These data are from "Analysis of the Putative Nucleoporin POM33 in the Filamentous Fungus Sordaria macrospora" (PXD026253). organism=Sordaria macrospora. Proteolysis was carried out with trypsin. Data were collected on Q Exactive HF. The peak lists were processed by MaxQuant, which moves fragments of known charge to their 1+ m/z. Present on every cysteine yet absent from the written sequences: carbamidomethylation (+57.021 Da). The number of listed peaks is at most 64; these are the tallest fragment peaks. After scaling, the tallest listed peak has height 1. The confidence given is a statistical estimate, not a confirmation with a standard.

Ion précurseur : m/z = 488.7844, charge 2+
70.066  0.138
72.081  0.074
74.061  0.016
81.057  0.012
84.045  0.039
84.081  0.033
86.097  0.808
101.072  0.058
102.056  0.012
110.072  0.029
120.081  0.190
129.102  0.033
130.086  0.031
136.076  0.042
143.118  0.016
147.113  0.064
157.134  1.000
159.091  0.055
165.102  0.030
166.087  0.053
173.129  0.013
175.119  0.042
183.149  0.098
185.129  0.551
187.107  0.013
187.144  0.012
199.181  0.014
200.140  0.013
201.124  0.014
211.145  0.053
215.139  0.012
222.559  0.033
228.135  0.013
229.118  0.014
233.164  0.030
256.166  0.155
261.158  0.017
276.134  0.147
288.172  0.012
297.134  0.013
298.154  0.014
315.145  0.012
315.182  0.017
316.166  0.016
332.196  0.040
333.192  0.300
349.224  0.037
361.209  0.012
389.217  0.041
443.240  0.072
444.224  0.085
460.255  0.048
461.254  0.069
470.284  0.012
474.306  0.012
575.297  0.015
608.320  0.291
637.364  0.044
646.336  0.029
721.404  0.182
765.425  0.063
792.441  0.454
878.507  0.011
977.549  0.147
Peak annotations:
a2: 157.13
Imm-L/I: 86.10
b2: 185.13
y6: 792.44
y2: 333.19
y4: 608.32
Imm-F: 120.08
y5: 721.40
b3: 256.17
internal FQ: 276.13
y3-NH3: 444.22
y3-H2O: 443.24
y3: 461.25
y1: 147.11
Imm-Q: 101.07
Imm-W: 159.09
internal ALFQ: 460.26
internal LFQ: 389.22
internal ALF: 332.20
Imm-Q-NH3: 84.05
Imm-K-NH3: 84.08
y1-H2O: 129.10
y1-NH3: 130.09
internal LF-CO: 233.16
y2-H2O: 315.18
internal LF: 261.16
y2-NH3: 316.17
internal LFQW: 575.30
y5²⁺: 361.21
internal QW: 315.15
Candidate: ALALFQWK
Posterior probability: 0.99
Chemical formula: C49H73N11O10; Theoretical neutral mass: 975.5542 Da; Mass error: +0.1 ppm; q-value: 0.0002; Source protein: TOM70 protein (SMACR_07824, A0A8S8ZQ78); Order not fixed by the main ion series: A1-L2